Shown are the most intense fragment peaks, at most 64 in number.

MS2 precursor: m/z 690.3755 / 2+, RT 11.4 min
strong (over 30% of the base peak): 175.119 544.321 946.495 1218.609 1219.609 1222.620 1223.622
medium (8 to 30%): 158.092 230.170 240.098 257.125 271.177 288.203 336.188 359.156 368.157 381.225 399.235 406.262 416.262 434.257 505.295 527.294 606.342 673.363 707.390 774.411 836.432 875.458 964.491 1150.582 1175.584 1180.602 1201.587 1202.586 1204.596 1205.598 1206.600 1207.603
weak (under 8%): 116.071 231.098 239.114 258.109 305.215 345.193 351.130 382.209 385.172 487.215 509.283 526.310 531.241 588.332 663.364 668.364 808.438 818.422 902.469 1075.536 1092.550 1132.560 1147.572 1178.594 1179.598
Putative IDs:
- (tmtpro)-EATTEQQLR, 99%
Mods: a TMTpro tag on the N-terminus | Molecular formula: C51[13C]7H99N15[15N]2O21 | Monoisotopic mass: 1378.7377 Da | Mass error: -0.9 ppm | Bond coverage: 8 of 8 | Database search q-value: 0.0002 | Source protein: Betaine--homocysteine S-methyltransferase 1 (Bhmt, O35490) | Position in protein: 387-395 | Organism: Mus musculus | Observed mass: 1378.736 Da | Stretches of unproven order: none
Fragment assignments: y1-NH3 158.092, y1 175.119, int(TE) 231.098, int(EQ-H2O) 240.098, int(QQ) 257.125, int(EQ) 258.109, y2-NH3 271.177, y2 288.203, intact tag 305.215, int(TEQ) 359.156, y3-NH3 399.235, a1 406.262, y3 416.262, b1 434.257, int(TEQQ) 487.215, b2 505.295, y4-H2O 526.310, y4-NH3 527.294, y4 544.321, b3-H2O 588.332, b3 606.342, y5 673.363, b4 707.390, y6 774.411, a5 808.438, b5-H2O 818.422, b5 836.432, y7 875.458, y8 946.495, b6 964.491, b7 1092.550

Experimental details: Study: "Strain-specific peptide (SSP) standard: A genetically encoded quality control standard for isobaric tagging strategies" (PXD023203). Sample origin: Mus musculus. Sample conditions: material: liver; mixed channels: liver from 8 mouse strains (129S1/SvImJ, A/J, C57BL/6J, CAST/EiJ, NOD/ShiLtJ, NZO/HlLtJ, PWK/PhJ, WSB/EiJ). The peptides result from digestion with trypsin. Precursors were fragmented using HCD; instrument: Orbitrap Eclipse.